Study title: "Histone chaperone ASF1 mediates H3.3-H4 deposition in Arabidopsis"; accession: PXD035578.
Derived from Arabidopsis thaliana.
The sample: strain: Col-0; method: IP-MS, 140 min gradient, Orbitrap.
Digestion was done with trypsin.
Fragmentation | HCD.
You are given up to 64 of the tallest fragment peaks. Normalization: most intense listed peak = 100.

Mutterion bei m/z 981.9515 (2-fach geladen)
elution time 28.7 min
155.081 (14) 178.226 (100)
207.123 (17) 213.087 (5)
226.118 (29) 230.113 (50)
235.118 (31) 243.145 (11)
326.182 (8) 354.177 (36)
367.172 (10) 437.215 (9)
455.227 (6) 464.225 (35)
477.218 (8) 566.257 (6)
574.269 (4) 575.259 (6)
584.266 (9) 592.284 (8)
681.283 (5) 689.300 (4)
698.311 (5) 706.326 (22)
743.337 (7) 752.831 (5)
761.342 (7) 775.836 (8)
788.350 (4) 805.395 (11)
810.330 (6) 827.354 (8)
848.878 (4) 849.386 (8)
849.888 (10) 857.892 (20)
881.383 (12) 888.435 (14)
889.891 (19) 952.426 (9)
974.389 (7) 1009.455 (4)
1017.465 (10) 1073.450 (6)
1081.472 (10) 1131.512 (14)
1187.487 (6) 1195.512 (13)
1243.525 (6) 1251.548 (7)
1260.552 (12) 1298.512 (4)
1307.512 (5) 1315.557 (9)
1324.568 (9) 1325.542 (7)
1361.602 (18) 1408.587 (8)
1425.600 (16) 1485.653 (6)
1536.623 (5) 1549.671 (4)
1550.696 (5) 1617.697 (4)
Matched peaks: y2-NH3 = 213.087 | int(APG) = 226.118 | y2 = 230.113 | int(PGAQ) = 354.177 | y3 = 367.172 | int(PGAQT) = 455.227 | y4 = 464.225 | int(NQPH) = 477.218 | y5-NH3 = 575.259 | int(PGAQTE) = 584.266 | y5 = 592.284 | y6-NH3 = 689.300 | y6 = 706.326 | y7 = 805.395 | y16-CH4SO(2+) = 857.892 | y16-NH3(2+) = 881.383 | y8-CH4SO = 888.435 | y16(2+) = 889.891 | y8 = 952.426 | y9 = 1081.472 | y10-CH4SO = 1131.512 | y10 = 1195.512 | y11-CH4SO = 1260.552 | y11 = 1324.568 | y12-CH4SO = 1361.602 | y12-NH3 = 1408.587 | y12 = 1425.600 | y13-NH3 = 1536.623
Likeliest peptide: LAPGAQTENEM[Oxidation]VNQPHPN, 99%
Chemical formula: C81H127N25O30S; Calculated mass: 1961.8901 Da; Mass error: -0.9 ppm; Matched intensity: 53%; Bonds covered: 12 of 17; Observed mass: 1961.888 Da; Specificity: one end was not made by the enzyme; Residues the ladder does not order: L1-A2, P3-Q6, P17-N18